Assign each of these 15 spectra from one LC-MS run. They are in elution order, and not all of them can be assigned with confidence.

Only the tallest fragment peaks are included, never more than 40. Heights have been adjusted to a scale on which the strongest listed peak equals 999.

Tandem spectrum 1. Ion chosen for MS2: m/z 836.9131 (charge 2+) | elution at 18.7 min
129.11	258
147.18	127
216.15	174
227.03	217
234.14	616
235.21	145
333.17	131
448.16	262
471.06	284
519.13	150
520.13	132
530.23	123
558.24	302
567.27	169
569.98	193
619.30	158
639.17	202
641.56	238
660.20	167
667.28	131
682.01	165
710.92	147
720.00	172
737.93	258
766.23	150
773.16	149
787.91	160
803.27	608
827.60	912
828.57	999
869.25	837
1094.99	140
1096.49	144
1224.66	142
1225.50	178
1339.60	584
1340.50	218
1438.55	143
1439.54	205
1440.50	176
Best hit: QSRGETPLPEEDVSK at M+1
Reliability: 98%
Close rivals: none
Species: Xenopus laevis; Observed mass: 1671.812 Da (M+1 peak); Residues the ladder does not order: Q1-S2, R3-E5, T6-L8, P9-E11
Fragment matches:
  827.60 parent-H2O^2+
  869.25 b8
  234.14 y2
  803.27 y7
  1339.60 b12
  558.24 b5
  448.16 y4
  129.11 y1-H2O
  1340.50 b12 M+1
  1225.50 y11-H2O
  216.15 b2
  720.00 b13^2+ or y13-H2O^2+
  1096.49 y10-H2O
  1438.55 b13
  1224.66 b11
  333.17 y3
  147.18 y1
  530.23 a5

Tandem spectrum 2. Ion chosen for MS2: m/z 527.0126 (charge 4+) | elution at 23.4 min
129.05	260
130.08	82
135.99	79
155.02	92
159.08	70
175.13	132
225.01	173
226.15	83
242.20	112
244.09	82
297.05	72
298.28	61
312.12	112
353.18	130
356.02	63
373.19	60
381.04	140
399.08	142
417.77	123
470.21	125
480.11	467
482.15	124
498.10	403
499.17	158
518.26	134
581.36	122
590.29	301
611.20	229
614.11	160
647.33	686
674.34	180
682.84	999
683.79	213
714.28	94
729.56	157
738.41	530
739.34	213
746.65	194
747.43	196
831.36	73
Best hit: SHSSVIQANESEEVRQFR at M+2
Reliability: 99%
Close rivals: none
Species: Xenopus laevis; Observed mass: 2104.021 Da (M+2 peak); Residues the ladder does not order: S1-H2, E10-S11, V14-F17
Fragment matches:
  682.84 y11^2+
  647.33 y10^2+
  480.11 b5-H2O
  498.10 b5
  590.29 y9^2+
  611.20 b6
  746.65 y12^2+
  225.01 b2
  499.17 b5 M+1
  399.08 b4
  381.04 b4-H2O
  518.26 b10-H2O^2+
  175.13 y1
  353.18 y5^2+
  470.21 a5
  482.15 y7^2+
  417.77 y6^2+
  581.36 y9-H2O^2+
  312.12 b3
  297.05 b6-H2O^2+

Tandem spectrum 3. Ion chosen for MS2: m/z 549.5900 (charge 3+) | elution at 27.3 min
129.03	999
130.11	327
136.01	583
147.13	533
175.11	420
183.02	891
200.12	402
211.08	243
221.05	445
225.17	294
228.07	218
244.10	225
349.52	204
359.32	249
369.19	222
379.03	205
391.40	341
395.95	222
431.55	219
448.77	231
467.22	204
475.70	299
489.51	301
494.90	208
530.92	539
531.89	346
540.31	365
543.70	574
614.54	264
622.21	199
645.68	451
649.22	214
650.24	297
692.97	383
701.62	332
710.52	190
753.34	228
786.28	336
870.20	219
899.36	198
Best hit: ARAMLDQYM(diox)DVSSK
Reliability: 85%
Close rivals: none
Observed mass: 1645.748 Da; Residues the ladder does not order: A1-R2, A3-Q7, M9-D10, V11-S13
Fragment matches:
  129.03 y1-H2O
  136.01 imm Y
  543.70 parent-H2O^3+
  147.13 y1
  200.12 a2
  786.28 b7
  475.70 b8^2+
  614.54 b10^2+
  211.08 b2-NH3 or y4^2+
  431.55 y7^2+
  228.07 b2
  710.52 y12^2+

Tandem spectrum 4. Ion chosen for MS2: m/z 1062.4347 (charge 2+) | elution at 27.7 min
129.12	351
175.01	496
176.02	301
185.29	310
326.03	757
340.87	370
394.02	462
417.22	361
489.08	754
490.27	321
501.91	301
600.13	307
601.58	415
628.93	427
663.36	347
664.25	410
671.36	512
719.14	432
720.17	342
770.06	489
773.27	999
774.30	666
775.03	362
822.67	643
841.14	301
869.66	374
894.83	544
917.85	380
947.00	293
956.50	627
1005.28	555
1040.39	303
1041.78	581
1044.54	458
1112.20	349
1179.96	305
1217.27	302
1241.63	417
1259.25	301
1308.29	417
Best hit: YIHNTYPSGEDQTEYC(triox)R
Reliability: 40%
Close rivals: none
Observed mass: 2122.855 Da
Fragment matches:
  326.03 y2
  489.08 y3
  175.01 y1
  719.14 y5
  490.27 y3 M+1

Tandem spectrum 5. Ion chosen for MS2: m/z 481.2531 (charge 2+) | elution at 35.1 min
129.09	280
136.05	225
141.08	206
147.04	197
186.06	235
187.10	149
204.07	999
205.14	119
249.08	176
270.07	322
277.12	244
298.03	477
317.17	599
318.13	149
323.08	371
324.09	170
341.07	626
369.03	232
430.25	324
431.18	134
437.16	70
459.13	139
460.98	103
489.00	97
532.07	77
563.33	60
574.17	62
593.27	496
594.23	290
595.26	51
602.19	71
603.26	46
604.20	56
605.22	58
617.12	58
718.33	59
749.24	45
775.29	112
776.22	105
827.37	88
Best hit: ADE(-h2o)AYLIGK
Reliability: 70%
Close rivals: AD(-h2o)EAYLIGK, probability 20%
The peaks do not settle the modification site.
Observed mass: 960.492 Da
Fragment matches (best match):
  204.07 y2
  317.17 y3
  593.27 y5
  298.03 b3
  430.25 y4
  270.07 a3
  129.09 y1-H2O
  186.06 y2-H2O
  369.03 b4
  136.05 imm Y
  147.04 y1
  775.29 y7
  532.07 b5

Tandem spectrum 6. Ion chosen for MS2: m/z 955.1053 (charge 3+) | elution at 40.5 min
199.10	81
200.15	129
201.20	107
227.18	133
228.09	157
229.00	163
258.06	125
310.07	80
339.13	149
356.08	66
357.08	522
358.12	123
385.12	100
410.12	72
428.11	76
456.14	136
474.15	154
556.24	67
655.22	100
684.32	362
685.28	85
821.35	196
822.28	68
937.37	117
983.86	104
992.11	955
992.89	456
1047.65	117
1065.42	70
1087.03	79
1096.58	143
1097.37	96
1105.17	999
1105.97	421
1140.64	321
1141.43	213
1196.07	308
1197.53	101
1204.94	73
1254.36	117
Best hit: no reliable match
Observed mass: 2862.294 Da

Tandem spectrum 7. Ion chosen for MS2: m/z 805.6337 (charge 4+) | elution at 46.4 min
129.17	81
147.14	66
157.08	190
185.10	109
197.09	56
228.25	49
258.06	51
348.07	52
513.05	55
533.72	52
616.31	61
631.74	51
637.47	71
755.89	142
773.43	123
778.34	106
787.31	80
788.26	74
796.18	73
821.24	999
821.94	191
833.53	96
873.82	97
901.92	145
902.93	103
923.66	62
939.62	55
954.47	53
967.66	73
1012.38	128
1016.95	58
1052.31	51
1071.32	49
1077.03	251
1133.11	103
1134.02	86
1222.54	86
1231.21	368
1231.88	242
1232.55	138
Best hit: AIMSEAGVPVIEGYHGD(-h2o)DQSDQHLKEQAGR
Reliability: 20%
Close rivals: AIMSEAGVPVIEGYHGDDQSD(-h2o)QHLKEQAGR, probability 5%; AIMSEAGVPVIEGYHGDDQS(-h2o)DQHLKEQAGR, probability 5%
The peaks do not settle the modification site.
Observed mass: 3218.506 Da
Fragment matches (best match):
  821.24 y22^3+
  1231.21 y22^2+
  157.08 a2 or y1-H2O
  901.92 y16^2+
  755.89 y20^3+
  185.10 b2
  778.34 b15^2+
  833.53 y15^2+
  1222.54 y22-NH3^2+ or y22-H2O^2+
  533.72 y9^2+

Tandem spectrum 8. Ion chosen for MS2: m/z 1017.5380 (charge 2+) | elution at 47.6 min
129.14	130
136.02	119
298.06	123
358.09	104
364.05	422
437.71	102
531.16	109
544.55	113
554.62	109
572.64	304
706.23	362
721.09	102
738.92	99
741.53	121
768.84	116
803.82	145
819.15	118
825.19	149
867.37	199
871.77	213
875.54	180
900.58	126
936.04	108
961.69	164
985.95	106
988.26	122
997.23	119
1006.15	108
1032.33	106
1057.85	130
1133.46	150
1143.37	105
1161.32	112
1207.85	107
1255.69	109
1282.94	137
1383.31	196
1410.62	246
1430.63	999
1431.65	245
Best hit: no peptide assigned
Observed mass: 2033.061 Da

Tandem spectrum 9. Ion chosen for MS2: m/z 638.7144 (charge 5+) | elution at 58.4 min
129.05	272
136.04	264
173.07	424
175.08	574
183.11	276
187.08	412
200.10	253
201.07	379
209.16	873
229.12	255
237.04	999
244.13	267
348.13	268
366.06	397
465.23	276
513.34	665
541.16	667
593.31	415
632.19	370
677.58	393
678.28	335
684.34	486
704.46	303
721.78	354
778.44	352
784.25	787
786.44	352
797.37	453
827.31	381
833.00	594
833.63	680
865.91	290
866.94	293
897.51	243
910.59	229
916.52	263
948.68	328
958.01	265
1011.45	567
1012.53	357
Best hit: HVEVQVFGDQHGNAVYLFERDCSVQRR at M+1
Reliability: 95%
Close rivals: none
Observed mass: 3188.536 Da (M+1 peak); Residues the ladder does not order: H1-V2, G8-D9, H11-V15, Y16-L17, F18-R26
Fragment matches:
  237.04 b2
  209.16 a2
  784.25 y20^3+
  833.00 y21^3+
  175.08 y1
  1011.45 b9
  684.34 y17^3+
  593.31 b5
  366.06 b3
  632.19 b17^3+
  1012.53 b9 M+1
  786.44 y12^2+
  465.23 b4
  348.13 b3-H2O
  136.04 imm Y

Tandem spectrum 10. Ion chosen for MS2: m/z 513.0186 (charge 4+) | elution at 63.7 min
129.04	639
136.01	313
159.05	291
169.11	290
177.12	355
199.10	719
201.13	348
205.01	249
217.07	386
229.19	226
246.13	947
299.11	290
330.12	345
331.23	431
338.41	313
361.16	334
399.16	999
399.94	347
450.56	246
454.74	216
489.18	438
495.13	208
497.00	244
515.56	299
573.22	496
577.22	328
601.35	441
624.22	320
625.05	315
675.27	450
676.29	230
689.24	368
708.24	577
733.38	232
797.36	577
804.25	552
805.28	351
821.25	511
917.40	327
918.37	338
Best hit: M(ox)QEKGVITDILEWKDAR at M+1
Reliability: 99%
Close rivals: none
Species: Xenopus laevis; Observed mass: 2048.045 Da (M+1 peak); Residues the ladder does not order: M1-V6, A16-R17
Fragment matches:
  246.13 y2
  804.25 y6
  573.22 y9^2+
  675.27 y5
  489.18 y4
  689.24 b6
  805.28 y6 M+1
  361.16 y3
  917.40 y7
  624.22 y10^2+
  515.56 y8^2+
  159.05 imm W
  676.29 y5 M+1

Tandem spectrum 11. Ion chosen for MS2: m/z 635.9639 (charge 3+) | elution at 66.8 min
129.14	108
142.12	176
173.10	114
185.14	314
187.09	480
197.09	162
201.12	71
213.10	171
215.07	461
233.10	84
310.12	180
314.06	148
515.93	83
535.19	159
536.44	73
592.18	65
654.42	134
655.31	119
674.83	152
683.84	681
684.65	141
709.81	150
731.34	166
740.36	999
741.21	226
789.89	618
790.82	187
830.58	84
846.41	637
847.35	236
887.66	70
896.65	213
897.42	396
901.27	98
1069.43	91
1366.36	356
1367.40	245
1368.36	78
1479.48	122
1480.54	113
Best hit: ITLVIGGCHGGES(-h2o)FAM(ox)CGR
Reliability: 20%
Close rivals: ITLVIGGCHGGE(-h2o)SFAM(ox)CGR, probability 10%
The peaks do not settle the modification site.
Observed mass: 1904.870 Da
Fragment matches (best match):
  740.36 y15^2+
  683.84 y14^2+
  846.41 y17^2+
  789.89 y16^2+
  187.09 a2
  215.07 b2
  1366.36 y14
  1367.40 y14 M+1
  896.65 y18^2+
  310.12 b3-H2O
  731.34 y15-H2O^2+
  197.09 b2-H2O
  535.19 y5-H2O
  674.83 y14-H2O^2+
  654.42 b7
  1479.48 y15
  1480.54 y15 M+1
  887.66 y18-H2O^2+
  592.18 y18-H2O^3+

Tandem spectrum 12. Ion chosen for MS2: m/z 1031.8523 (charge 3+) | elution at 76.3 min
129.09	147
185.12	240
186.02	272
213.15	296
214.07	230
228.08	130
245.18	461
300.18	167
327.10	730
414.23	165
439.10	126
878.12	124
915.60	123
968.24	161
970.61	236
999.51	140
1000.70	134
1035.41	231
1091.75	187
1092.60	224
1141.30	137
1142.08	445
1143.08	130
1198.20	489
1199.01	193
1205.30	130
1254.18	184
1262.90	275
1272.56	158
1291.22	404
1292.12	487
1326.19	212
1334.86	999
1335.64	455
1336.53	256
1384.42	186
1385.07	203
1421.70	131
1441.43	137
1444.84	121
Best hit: VLNVSGELVNEGDVT(-h2o)YIKCSVNGVM(ox)CKPK
Reliability: 15%
Close rivals: VLNVSGELVNEGD(-h2o)VTYIKCSVNGVM(ox)CKPK, probability 10%; VLNVSGELVNEGDVTYIKCS(-h2o)VNGVM(ox)CKPK, probability 10%
The peaks do not settle the modification site.
Observed mass: 3092.535 Da
Fragment matches (best match):
  1334.86 y25^2+
  327.10 b3
  1198.20 y22^2+
  1291.22 y24^2+
  213.15 b2
  1262.90 y23^2+
  185.12 a2
  970.61 y18^2+
  1035.41 y19^2+
  1091.75 y20^2+
  1384.42 y26^2+
  129.09 y1-H2O
  999.51 b19-H2O^2+
  1141.30 y21^2+
  1441.43 y27^2+

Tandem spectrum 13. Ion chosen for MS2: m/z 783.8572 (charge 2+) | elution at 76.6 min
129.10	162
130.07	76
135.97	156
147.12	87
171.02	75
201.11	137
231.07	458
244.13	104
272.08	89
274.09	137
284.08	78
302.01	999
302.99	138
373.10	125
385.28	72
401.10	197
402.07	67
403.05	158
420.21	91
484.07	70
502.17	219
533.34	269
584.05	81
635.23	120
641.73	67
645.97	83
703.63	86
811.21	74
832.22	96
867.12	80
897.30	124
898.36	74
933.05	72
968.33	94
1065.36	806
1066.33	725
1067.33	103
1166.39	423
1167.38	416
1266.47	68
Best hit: RPFTC(triox)TCGKGFSSK
Reliability: 20%
Close rivals: RPFTCTC(triox)GKGFSSK, probability 20%
The peaks do not settle the modification site.
Observed mass: 1565.700 Da
Fragment matches (best match):
  1065.36 y10
  1166.39 y11
  533.34 y10^2+
  502.17 b4
  401.10 b3
  129.10 a1 or y1-H2O
  373.10 a3
  897.30 y9-NH3 or b8-NH3
  635.23 b5-H2O
  420.21 b7-H2O^2+
  147.12 y1
  584.05 y11^2+
  484.07 b4-H2O
  402.07 b3 M+1

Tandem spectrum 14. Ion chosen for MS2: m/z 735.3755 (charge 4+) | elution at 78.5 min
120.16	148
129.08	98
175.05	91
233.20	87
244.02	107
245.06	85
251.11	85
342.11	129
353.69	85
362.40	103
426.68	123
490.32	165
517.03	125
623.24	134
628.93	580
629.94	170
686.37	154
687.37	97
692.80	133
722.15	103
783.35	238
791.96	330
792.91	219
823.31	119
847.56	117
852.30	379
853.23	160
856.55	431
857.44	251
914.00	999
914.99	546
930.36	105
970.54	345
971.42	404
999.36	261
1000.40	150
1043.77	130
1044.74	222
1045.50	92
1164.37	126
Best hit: LHGTVDTQFIDENPDLFNLRPVQNR
Reliability: 99%
Close rivals: none
Species: Xenopus laevis; Observed mass: 2937.473 Da; Residues the ladder does not order: L1-H2, G3-D6, T7-Q8, N13-P14, L16-N24
Fragment matches:
  914.00 y15^2+
  628.93 y10^2+
  856.55 y14^2+
  852.30 b8
  970.54 y16^2+
  791.96 y13^2+
  999.36 b9
  490.32 y12^3+ or b5-H2O
  853.23 b8 M+1
  686.37 y11^2+
  1000.40 b9 M+1
  120.16 imm F
  623.24 b6
  1043.77 y17^2+
  426.68 b8^2+
  847.56 y14-H2O^2+
  175.05 y1
  251.11 b2

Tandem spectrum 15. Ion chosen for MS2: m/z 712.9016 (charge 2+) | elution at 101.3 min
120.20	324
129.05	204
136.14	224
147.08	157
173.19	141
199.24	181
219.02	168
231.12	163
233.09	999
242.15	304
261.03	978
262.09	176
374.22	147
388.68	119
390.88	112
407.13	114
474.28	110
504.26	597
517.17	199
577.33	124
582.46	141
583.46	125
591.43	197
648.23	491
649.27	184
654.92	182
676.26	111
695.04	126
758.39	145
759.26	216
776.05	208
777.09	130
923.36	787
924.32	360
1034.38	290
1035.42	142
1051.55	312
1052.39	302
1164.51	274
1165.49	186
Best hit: LFMW(diox)IVTKINK
Reliability: 25%
Close rivals: LFM(diox)WIVTKINK, probability 25%; PYLQVLQAIDHK, probability 5%
Observed mass: 1423.789 Da
Fragment matches (best match):
  233.09 a2
  261.03 y2 or b2
  923.36 b7
  924.32 b7 M+1
  1051.55 b8
  1034.38 b8-NH3
  1164.51 y9 or b9
  129.05 y1-H2O
  517.17 y8^2+ or b8-H2O^2+
  147.08 y1
  374.22 y3
  1035.42 b8-NH3 M+1

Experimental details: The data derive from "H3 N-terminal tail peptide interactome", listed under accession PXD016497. The sample material stems from Xenopus laevis. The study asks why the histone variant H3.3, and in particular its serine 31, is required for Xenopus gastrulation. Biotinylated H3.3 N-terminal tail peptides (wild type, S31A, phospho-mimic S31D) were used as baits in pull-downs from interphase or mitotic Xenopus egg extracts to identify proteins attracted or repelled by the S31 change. The sample: material: egg extract; extract: biotinylated H3.3 N-terminal tail peptide pull-down, streptavidin beads. The protein sample was treated with trypsin for digestion. MS/MS on Orbitrap Fusion, fragmentation by HCD. Fragment tolerance: 0.5 m/z.